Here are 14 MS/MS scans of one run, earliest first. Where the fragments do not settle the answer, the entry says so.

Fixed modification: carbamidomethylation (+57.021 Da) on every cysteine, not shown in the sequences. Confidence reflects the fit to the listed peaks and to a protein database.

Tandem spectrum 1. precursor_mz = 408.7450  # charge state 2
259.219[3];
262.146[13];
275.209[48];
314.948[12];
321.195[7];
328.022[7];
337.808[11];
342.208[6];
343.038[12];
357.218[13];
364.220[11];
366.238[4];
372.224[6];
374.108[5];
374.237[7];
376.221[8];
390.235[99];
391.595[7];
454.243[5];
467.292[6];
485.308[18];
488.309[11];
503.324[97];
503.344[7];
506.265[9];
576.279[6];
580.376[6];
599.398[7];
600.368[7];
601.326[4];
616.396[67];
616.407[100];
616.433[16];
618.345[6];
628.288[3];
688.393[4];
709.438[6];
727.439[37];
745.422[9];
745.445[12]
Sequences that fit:
1. AEIIDKK	probable
Ions assigned:
259.219[3] "?";
262.146[13] "?";
275.209[48] "y2";
314.948[12] "?";
321.195[7] "?";
328.022[7] "?";
337.808[11] "?";
342.208[6] "?";
343.038[12] "?";
357.218[13] "?";
364.220[11] "y6-H2O^2";
366.238[4] "?";
372.224[6] "y3-H2O";
374.108[5] "?";
374.237[7] "?";
376.221[8] "?";
390.235[99] "y3";
391.595[7] "?";
454.243[5] "?";
467.292[6] "?";
485.308[18] "y4-H2O";
488.309[11] "?";
503.324[97] "y4";
503.344[7] "?";
506.265[9] "?";
576.279[6] "?";
580.376[6] "?";
599.398[7] "?";
600.368[7] "?";
601.326[4] "?";
616.396[67] "?";
616.407[100] "y5";
616.433[16] "?";
618.345[6] "?";
628.288[3] "?";
688.393[4] "?";
709.438[6] "?";
727.439[37] "y6-H2O";
745.422[9] "?";
745.445[12] "y6"

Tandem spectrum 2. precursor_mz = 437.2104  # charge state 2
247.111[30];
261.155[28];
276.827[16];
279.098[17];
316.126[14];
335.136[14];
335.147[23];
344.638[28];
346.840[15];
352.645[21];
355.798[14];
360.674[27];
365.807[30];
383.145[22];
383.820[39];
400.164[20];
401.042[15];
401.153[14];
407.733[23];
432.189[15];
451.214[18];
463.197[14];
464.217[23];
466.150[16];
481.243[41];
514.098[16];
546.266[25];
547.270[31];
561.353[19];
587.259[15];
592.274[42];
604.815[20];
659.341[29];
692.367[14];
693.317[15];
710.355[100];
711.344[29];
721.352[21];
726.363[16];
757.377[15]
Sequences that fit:
1. YTQYGNK	probable
Ions assigned:
247.111[30] "b2-H2O";
261.155[28] "y2";
276.827[16] "?";
279.098[17] "?";
316.126[14] "?";
335.136[14] "int YGN";
335.147[23] "?";
344.638[28] "?";
346.840[15] "?";
352.645[21] "?";
355.798[14] "?";
360.674[27] "?";
365.807[30] "?";
383.145[22] "?";
383.820[39] "?";
400.164[20] "?";
401.042[15] "?";
401.153[14] "?";
407.733[23] "?";
432.189[15] "?";
451.214[18] "?";
463.197[14] "int QYGN";
464.217[23] "y4-NH3";
466.150[16] "?";
481.243[41] "y4";
514.098[16] "?";
546.266[25] "?";
547.270[31] "?";
561.353[19] "?";
587.259[15] "?";
592.274[42] "y5-NH3";
604.815[20] "?";
659.341[29] "?";
692.367[14] "?";
693.317[15] "y6-NH3";
710.355[100] "y6";
711.344[29] "?";
721.352[21] "?";
726.363[16] "?";
757.377[15] "?"

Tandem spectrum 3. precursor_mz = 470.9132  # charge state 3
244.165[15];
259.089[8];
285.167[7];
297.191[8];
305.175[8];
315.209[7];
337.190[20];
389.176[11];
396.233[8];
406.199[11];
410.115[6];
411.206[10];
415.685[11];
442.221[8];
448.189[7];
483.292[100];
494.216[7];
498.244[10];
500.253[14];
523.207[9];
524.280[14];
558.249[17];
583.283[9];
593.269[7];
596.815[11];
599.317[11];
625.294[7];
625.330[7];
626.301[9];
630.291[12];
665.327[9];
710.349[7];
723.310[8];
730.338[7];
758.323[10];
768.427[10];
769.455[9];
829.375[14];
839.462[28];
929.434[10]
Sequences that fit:
1. AEENKADAVPAAPK	probable
Ions assigned:
244.165[15] "y2";
259.089[8] "?";
285.167[7] "?";
297.191[8] "y3-H2O";
305.175[8] "?";
315.209[7] "?";
337.190[20] "?";
389.176[11] "?";
396.233[8] "?";
406.199[11] "?";
410.115[6] "?";
411.206[10] "?";
415.685[11] "?";
442.221[8] "?";
448.189[7] "?";
483.292[100] "y5";
494.216[7] "?";
498.244[10] "?";
500.253[14] "?";
523.207[9] "?";
524.280[14] "?";
558.249[17] "?";
583.283[9] "?";
593.269[7] "?";
596.815[11] "y12-H2O^2";
599.317[11] "?";
625.294[7] "b6-H2O";
625.330[7] "?";
626.301[9] "?";
630.291[12] "?";
665.327[9] "?";
710.349[7] "?";
723.310[8] "?";
730.338[7] "a7";
758.323[10] "b7";
768.427[10] "y8";
769.455[9] "?";
829.375[14] "b8";
839.462[28] "y9";
929.434[10] "?"

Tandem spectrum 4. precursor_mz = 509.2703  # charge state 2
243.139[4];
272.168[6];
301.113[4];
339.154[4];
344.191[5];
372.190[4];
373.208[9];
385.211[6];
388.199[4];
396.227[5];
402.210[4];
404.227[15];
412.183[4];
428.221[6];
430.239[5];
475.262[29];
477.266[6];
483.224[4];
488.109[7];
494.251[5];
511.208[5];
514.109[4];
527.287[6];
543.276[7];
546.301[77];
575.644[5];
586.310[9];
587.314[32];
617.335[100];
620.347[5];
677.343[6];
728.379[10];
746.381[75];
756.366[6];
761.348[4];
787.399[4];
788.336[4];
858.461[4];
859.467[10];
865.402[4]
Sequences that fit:
1. SAIEAAASAAR	confident
Ions assigned:
243.139[4] "?";
272.168[6] "?";
301.113[4] "?";
339.154[4] "?";
344.191[5] "?";
372.190[4] "?";
373.208[9] "?";
385.211[6] "int AIEA";
388.199[4] "?";
396.227[5] "?";
402.210[4] "?";
404.227[15] "y4";
412.183[4] "?";
428.221[6] "?";
430.239[5] "y9^2";
475.262[29] "y5";
477.266[6] "?";
483.224[4] "?";
488.109[7] "?";
494.251[5] "?";
511.208[5] "?";
514.109[4] "?";
527.287[6] "?";
543.276[7] "b6";
546.301[77] "y6";
575.644[5] "?";
586.310[9] "?";
587.314[32] "?";
617.335[100] "y7";
620.347[5] "?";
677.343[6] "?";
728.379[10] "y8-H2O";
746.381[75] "y8";
756.366[6] "?";
761.348[4] "?";
787.399[4] "?";
788.336[4] "?";
858.461[4] "?";
859.467[10] "y9";
865.402[4] "?"

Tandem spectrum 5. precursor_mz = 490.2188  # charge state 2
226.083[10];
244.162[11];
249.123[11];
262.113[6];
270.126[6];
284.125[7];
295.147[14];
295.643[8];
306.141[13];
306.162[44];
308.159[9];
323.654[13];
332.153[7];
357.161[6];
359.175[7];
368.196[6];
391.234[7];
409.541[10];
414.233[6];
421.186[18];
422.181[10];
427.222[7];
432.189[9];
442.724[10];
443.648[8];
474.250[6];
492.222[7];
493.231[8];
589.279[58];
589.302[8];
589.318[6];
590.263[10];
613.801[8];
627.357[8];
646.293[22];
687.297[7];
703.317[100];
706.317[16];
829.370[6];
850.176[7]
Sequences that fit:
1. EFGGPADMR	confident
Ions assigned:
226.083[10] "?";
244.162[11] "?";
249.123[11] "a2";
262.113[6] "?";
270.126[6] "?";
284.125[7] "int PAD";
295.147[14] "y5^2";
295.643[8] "?";
306.141[13] "a3";
306.162[44] "y2";
308.159[9] "?";
323.654[13] "y6^2";
332.153[7] "?";
357.161[6] "?";
359.175[7] "?";
368.196[6] "?";
391.234[7] "?";
409.541[10] "?";
414.233[6] "?";
421.186[18] "y3";
422.181[10] "?";
427.222[7] "?";
432.189[9] "?";
442.724[10] "?";
443.648[8] "?";
474.250[6] "?";
492.222[7] "y4";
493.231[8] "?";
589.279[58] "y5";
589.302[8] "?";
589.318[6] "?";
590.263[10] "?";
613.801[8] "?";
627.357[8] "?";
646.293[22] "y6";
687.297[7] "?";
703.317[100] "y7";
706.317[16] "?";
829.370[6] "?";
850.176[7] "?"

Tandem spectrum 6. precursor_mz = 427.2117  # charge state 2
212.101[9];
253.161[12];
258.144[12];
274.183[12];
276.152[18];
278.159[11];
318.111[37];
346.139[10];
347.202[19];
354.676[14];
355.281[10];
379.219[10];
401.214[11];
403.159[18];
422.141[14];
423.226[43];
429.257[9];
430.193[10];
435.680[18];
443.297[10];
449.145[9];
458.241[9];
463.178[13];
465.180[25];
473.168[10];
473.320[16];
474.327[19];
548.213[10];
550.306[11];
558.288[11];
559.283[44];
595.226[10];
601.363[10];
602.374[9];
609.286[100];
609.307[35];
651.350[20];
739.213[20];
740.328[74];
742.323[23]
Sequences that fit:
1. IMDAFEK	probable
Ions assigned:
212.101[9] "?";
253.161[12] "?";
258.144[12] "y2-H2O";
274.183[12] "?";
276.152[18] "y2";
278.159[11] "?";
318.111[37] "int MDA";
346.139[10] "?";
347.202[19] "?";
354.676[14] "?";
355.281[10] "?";
379.219[10] "?";
401.214[11] "?";
403.159[18] "?";
422.141[14] "?";
423.226[43] "y3";
429.257[9] "?";
430.193[10] "?";
435.680[18] "?";
443.297[10] "?";
449.145[9] "?";
458.241[9] "?";
463.178[13] "?";
465.180[25] "int MDAF";
473.168[10] "?";
473.320[16] "?";
474.327[19] "?";
548.213[10] "?";
550.306[11] "?";
558.288[11] "?";
559.283[44] "?";
595.226[10] "?";
601.363[10] "?";
602.374[9] "?";
609.286[100] "y5";
609.307[35] "?";
651.350[20] "?";
739.213[20] "?";
740.328[74] "y6";
742.323[23] "?"

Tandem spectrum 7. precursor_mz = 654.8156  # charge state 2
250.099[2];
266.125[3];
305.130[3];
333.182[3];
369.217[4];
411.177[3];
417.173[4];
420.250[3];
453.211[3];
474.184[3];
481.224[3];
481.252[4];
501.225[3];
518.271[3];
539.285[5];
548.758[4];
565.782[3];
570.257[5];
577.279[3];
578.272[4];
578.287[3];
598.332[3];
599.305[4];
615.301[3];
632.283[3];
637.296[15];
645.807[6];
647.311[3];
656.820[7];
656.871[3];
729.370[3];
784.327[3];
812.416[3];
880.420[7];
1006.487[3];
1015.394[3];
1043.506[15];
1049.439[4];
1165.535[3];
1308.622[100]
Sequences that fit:
1. HQYAAFESDLK	possible
Ions assigned:
250.099[2] "?";
266.125[3] "b2";
305.130[3] "?";
333.182[3] "?";
369.217[4] "?";
411.177[3] "b3-H2O";
417.173[4] "?";
420.250[3] "?";
453.211[3] "?";
474.184[3] "?";
481.224[3] "?";
481.252[4] "?";
501.225[3] "?";
518.271[3] "?";
539.285[5] "?";
548.758[4] "?";
565.782[3] "?";
570.257[5] "?";
577.279[3] "y10-H2O^2";
578.272[4] "?";
578.287[3] "?";
598.332[3] "?";
599.305[4] "?";
615.301[3] "?";
632.283[3] "?";
637.296[15] "?";
645.807[6] "precursor-H2O^2";
647.311[3] "?";
656.820[7] "?";
656.871[3] "?";
729.370[3] "?";
784.327[3] "?";
812.416[3] "?";
880.420[7] "?";
1006.487[3] "?";
1015.394[3] "?";
1043.506[15] "y9";
1049.439[4] "b9";
1165.535[3] "?";
1308.622[100] "precursor"

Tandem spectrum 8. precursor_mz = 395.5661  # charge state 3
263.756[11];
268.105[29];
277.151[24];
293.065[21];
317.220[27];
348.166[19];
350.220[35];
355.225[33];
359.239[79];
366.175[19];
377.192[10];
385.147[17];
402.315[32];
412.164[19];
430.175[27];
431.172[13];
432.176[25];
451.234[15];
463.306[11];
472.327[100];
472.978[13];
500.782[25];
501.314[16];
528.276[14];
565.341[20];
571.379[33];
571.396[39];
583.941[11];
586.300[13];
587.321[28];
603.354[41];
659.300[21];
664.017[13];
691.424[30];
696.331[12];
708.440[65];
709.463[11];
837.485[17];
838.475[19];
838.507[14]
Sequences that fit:
1. ALYEHVLLAR	confident
Ions assigned:
263.756[11] "?";
268.105[29] "?";
277.151[24] "?";
293.065[21] "?";
317.220[27] "?";
348.166[19] "int EHV-H2O";
350.220[35] "int HVL";
355.225[33] "?";
359.239[79] "y3";
366.175[19] "int EHV";
377.192[10] "?";
385.147[17] "?";
402.315[32] "?";
412.164[19] "?";
430.175[27] "?";
431.172[13] "?";
432.176[25] "?";
451.234[15] "?";
463.306[11] "?";
472.327[100] "y4";
472.978[13] "?";
500.782[25] "y8^2";
501.314[16] "?";
528.276[14] "?";
565.341[20] "?";
571.379[33] "?";
571.396[39] "y5";
583.941[11] "?";
586.300[13] "?";
587.321[28] "?";
603.354[41] "?";
659.300[21] "?";
664.017[13] "?";
691.424[30] "y6-NH3";
696.331[12] "?";
708.440[65] "y6";
709.463[11] "?";
837.485[17] "y7";
838.475[19] "?";
838.507[14] "?"

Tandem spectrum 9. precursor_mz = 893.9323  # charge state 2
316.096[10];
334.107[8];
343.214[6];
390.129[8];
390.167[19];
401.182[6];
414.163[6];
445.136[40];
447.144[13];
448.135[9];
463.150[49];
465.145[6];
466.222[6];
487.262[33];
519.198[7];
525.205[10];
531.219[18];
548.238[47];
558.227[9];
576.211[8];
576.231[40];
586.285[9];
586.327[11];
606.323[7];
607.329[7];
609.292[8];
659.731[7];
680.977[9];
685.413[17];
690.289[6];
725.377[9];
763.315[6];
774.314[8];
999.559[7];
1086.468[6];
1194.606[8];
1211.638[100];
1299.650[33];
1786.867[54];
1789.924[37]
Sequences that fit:
1. EGM(+15.99)EIPDNSLVVGSPAR	confident
Ions assigned:
316.096[10] "b3-H2O";
334.107[8] "b3";
343.214[6] "y3";
390.129[8] "?";
390.167[19] "int M(+15.99)EI";
401.182[6] "?";
414.163[6] "int PDNS";
445.136[40] "b4-H2O";
447.144[13] "?";
448.135[9] "?";
463.150[49] "b4";
465.145[6] "?";
466.222[6] "?";
487.262[33] "y5";
519.198[7] "?";
525.205[10] "?";
531.219[18] "?";
548.238[47] "a5";
558.227[9] "b5-H2O";
576.211[8] "?";
576.231[40] "b5";
586.285[9] "?";
586.327[11] "y6";
606.323[7] "y12^2";
607.329[7] "?";
609.292[8] "b6-CH4SO";
659.731[7] "?";
680.977[9] "?";
685.413[17] "?";
690.289[6] "?";
725.377[9] "?";
763.315[6] "?";
774.314[8] "?";
999.559[7] "y10";
1086.468[6] "?";
1194.606[8] "y12-NH3";
1211.638[100] "y12";
1299.650[33] "?";
1786.867[54] "precursor";
1789.924[37] "?"

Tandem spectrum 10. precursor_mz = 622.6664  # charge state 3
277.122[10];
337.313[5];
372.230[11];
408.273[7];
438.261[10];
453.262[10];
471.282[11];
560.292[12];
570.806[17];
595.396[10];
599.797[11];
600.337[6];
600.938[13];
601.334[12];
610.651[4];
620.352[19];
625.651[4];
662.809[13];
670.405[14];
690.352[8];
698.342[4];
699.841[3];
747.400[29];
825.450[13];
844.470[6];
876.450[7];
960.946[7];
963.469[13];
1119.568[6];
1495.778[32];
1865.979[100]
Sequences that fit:
1. SKRPSISFSEFEVPQK	probable
Ions assigned:
277.122[10] "?";
337.313[5] "?";
372.230[11] "b3";
408.273[7] "?";
438.261[10] "?";
453.262[10] "?";
471.282[11] "y4";
560.292[12] "b10^2";
570.806[17] "?";
595.396[10] "?";
599.797[11] "?";
600.337[6] "y5";
600.938[13] "?";
601.334[12] "?";
610.651[4] "?";
620.352[19] "?";
625.651[4] "?";
662.809[13] "?";
670.405[14] "?";
690.352[8] "y12-H2O^2";
698.342[4] "b12^2";
699.841[3] "?";
747.400[29] "y6";
825.450[13] "?";
844.470[6] "?";
876.450[7] "y7";
960.946[7] "?";
963.469[13] "y8";
1119.568[6] "b10";
1495.778[32] "?";
1865.979[100] "?"

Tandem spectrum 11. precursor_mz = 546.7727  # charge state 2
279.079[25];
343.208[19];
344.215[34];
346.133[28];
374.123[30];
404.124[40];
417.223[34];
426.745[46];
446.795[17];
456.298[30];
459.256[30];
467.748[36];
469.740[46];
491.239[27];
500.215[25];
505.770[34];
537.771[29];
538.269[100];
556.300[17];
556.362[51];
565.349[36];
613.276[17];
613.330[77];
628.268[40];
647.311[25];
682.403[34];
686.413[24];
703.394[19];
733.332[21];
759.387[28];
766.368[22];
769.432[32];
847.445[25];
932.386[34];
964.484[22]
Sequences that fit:
1. QMM(+15.99)MVLAPR	possible
2. QMMM(+15.99)VLAPR	unlikely
Too few site-determining ions to place the modification firmly.
Ions assigned under the best match:
279.079[25] "?";
343.208[19] "y3";
344.215[34] "?";
346.133[28] "?";
374.123[30] "?";
404.124[40] "?";
417.223[34] "y7^2";
426.745[46] "?";
446.795[17] "?";
456.298[30] "y4";
459.256[30] "?";
467.748[36] "?";
469.740[46] "?";
491.239[27] "?";
500.215[25] "?";
505.770[34] "?";
537.771[29] "precursor-H2O^2";
538.269[100] "precursor-NH3^2";
556.300[17] "?";
556.362[51] "?";
565.349[36] "?";
613.276[17] "?";
613.330[77] "?";
628.268[40] "?";
647.311[25] "?";
682.403[34] "?";
686.413[24] "y6";
703.394[19] "?";
733.332[21] "?";
759.387[28] "?";
766.368[22] "?";
769.432[32] "?";
847.445[25] "?";
932.386[34] "?";
964.484[22] "y8"

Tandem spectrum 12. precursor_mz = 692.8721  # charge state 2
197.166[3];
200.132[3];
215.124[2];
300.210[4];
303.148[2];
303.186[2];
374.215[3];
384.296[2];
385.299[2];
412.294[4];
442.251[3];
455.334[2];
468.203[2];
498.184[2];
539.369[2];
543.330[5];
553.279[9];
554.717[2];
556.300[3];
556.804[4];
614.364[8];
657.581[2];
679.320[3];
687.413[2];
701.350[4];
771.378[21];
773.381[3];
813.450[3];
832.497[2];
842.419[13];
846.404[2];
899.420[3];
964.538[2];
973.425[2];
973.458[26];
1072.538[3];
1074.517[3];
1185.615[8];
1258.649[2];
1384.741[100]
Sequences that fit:
1. KALVMAAFTNYR	confident
Ions assigned:
197.166[3] "?";
200.132[3] "?";
215.124[2] "?";
300.210[4] "?";
303.148[2] "?";
303.186[2] "?";
374.215[3] "?";
384.296[2] "a4";
385.299[2] "?";
412.294[4] "b4";
442.251[3] "?";
455.334[2] "?";
468.203[2] "?";
498.184[2] "?";
539.369[2] "?";
543.330[5] "b5";
553.279[9] "y4";
554.717[2] "?";
556.300[3] "?";
556.804[4] "?";
614.364[8] "b6";
657.581[2] "?";
679.320[3] "?";
687.413[2] "?";
701.350[4] "?";
771.378[21] "y6";
773.381[3] "?";
813.450[3] "?";
832.497[2] "?";
842.419[13] "y7";
846.404[2] "?";
899.420[3] "?";
964.538[2] "?";
973.425[2] "?";
973.458[26] "y8";
1072.538[3] "y9";
1074.517[3] "?";
1185.615[8] "y10";
1258.649[2] "?";
1384.741[100] "precursor"

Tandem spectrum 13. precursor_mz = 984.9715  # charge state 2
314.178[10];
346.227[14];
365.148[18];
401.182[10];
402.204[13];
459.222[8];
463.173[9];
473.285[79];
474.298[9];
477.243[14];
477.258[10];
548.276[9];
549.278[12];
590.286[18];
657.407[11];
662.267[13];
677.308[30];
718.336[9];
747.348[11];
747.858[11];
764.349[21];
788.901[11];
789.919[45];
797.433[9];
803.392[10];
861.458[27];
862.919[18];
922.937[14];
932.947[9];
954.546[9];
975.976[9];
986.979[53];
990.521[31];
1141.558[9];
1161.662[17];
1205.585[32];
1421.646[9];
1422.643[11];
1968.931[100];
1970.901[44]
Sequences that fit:
1. SFELAESSEQGM(+15.99)LAQVAR	probable
Ions assigned:
314.178[10] "?";
346.227[14] "?";
365.148[18] "?";
401.182[10] "?";
402.204[13] "?";
459.222[8] "b4-H2O";
463.173[9] "?";
473.285[79] "y4";
474.298[9] "?";
477.243[14] "b4";
477.258[10] "?";
548.276[9] "b5";
549.278[12] "?";
590.286[18] "?";
657.407[11] "y6";
662.267[13] "?";
677.308[30] "b6";
718.336[9] "?";
747.348[11] "?";
747.858[11] "?";
764.349[21] "b7";
788.901[11] "?";
789.919[45] "?";
797.433[9] "?";
803.392[10] "y15^2";
861.458[27] "y8";
862.919[18] "?";
922.937[14] "?";
932.947[9] "y17-NH3^2";
954.546[9] "?";
975.976[9] "precursor-H2O^2";
986.979[53] "?";
990.521[31] "?";
1141.558[9] "?";
1161.662[17] "?";
1205.585[32] "y11";
1421.646[9] "y13";
1422.643[11] "y13+i";
1968.931[100] "precursor";
1970.901[44] "?"

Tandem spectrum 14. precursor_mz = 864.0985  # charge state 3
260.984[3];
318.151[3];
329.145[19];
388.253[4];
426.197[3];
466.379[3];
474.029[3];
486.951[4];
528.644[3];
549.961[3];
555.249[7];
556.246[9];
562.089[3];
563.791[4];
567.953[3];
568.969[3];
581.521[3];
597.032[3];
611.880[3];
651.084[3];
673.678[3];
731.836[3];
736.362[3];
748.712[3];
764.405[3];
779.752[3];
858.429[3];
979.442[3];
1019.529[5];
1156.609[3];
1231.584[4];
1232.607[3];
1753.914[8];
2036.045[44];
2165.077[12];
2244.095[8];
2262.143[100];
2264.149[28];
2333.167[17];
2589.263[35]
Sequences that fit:
1. GAEAPEPANAGVGGIGSSSIDHIDIAGK	possible
Ions assigned:
260.984[3] "?";
318.151[3] "?";
329.145[19] "b4";
388.253[4] "y4";
426.197[3] "b5";
466.379[3] "?";
474.029[3] "?";
486.951[4] "?";
528.644[3] "?";
549.961[3] "?";
555.249[7] "b6";
556.246[9] "?";
562.089[3] "?";
563.791[4] "?";
567.953[3] "?";
568.969[3] "?";
581.521[3] "?";
597.032[3] "?";
611.880[3] "?";
651.084[3] "?";
673.678[3] "?";
731.836[3] "?";
736.362[3] "?";
748.712[3] "?";
764.405[3] "?";
779.752[3] "?";
858.429[3] "precursor-NH3^3";
979.442[3] "b22-NH3^2";
1019.529[5] "?";
1156.609[3] "?";
1231.584[4] "?";
1232.607[3] "?";
1753.914[8] "y19";
2036.045[44] "y22";
2165.077[12] "y23";
2244.095[8] "y24-H2O";
2262.143[100] "y24";
2264.149[28] "?";
2333.167[17] "y25";
2589.263[35] "?"

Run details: Species: Brucella abortus. The study characterises Mpc, a lipid transport complex with homology to the Mla and Pqi systems, in Brucella abortus, looking at its roles in envelope stress tolerance, macrophage survival and outer membrane vesicle lipid composition. This proteomics dataset is a Strep-tag pull-down of MpcA from a strain carrying chromosomal MpcA-StrepTag, used to identify its interaction partners. Cleavage enzyme: trypsin. Acquisition instrument: timsTOF Pro.